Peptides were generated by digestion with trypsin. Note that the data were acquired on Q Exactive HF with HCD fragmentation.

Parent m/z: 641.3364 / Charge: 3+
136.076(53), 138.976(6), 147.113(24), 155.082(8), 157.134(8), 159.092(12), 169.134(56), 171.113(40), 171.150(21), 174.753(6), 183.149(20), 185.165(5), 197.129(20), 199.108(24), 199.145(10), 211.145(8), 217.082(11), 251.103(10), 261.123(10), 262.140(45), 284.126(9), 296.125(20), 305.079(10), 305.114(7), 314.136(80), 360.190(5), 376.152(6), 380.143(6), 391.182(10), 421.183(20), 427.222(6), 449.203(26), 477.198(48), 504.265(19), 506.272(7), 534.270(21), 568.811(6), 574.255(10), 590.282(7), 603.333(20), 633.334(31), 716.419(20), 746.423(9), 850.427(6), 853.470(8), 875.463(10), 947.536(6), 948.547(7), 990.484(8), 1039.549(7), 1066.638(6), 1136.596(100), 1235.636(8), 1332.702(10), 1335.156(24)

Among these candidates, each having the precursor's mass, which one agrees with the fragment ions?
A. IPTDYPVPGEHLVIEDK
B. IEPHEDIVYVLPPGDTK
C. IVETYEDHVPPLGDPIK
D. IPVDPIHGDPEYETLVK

Option A: IPTDYPVPGEHLVIEDK. Counting the matched b and y ions gives 14 for A, 1 for B, 1 for C and 2 for D.

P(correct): 99%
Marked peaks:
147.113: y1
262.140: y2
391.182: y3
504.265: y4
603.333: y5
716.419: y6
853.470: y7
1039.549: y9
1136.596: y10
568.811: y10(2+)
1332.702: y12
211.145: b2
427.222: b4
590.282: b5
183.149: a2
284.126: PGE internal
296.125: PTD-H2O internal
314.136: PTD internal
360.190: YPV internal
376.152: DYP internal
380.143: TDY internal
421.183: PGEH internal
477.198: PTDY internal
534.270: PGEHL internal
574.255: PTDYP internal
633.334: PGEHLV internal
136.076: Imm-Y